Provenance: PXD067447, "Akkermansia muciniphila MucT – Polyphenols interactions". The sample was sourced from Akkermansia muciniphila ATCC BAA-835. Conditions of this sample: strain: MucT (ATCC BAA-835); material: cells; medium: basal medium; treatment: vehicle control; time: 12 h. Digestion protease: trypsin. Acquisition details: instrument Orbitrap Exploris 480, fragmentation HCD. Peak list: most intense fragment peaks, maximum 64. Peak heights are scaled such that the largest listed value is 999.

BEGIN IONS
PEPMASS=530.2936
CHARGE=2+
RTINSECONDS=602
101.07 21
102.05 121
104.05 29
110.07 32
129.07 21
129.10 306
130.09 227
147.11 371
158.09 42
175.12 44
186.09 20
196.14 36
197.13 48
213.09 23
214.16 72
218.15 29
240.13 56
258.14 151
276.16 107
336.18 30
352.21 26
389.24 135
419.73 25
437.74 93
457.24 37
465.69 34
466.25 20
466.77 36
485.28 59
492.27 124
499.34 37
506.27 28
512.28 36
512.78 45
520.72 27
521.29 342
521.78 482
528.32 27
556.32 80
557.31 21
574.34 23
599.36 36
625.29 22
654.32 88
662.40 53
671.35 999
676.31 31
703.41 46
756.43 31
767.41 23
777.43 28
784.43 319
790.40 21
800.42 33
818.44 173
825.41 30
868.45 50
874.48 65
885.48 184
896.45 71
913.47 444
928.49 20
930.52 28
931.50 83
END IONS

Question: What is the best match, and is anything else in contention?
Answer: RLTNADLEK (confidence 0.99)

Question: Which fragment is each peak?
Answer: b6 671.35, p-NH3++ 521.78, b8 913.47, y1 147.11, p-H2O++ 521.29, b7 784.43, y1-H2O 129.10, y1-NH3 130.09, a8 885.48, y2-H2O 258.14, y3 389.24, imm. E 102.05, y2 276.16, b6-NH3 654.32, b5 556.32, b8-NH3 896.45, b4 485.28, b8++ 457.24, a7 756.43, b6++ 336.18, a5 528.32, b7-NH3 767.41, y7 790.40
Likely interfering peptide: NAPDYPVKR, 2+, precursor 530.28. Ions: y1 175.12, b2 186.09, y4 499.34, y5 662.40, y6 777.43, y7 874.48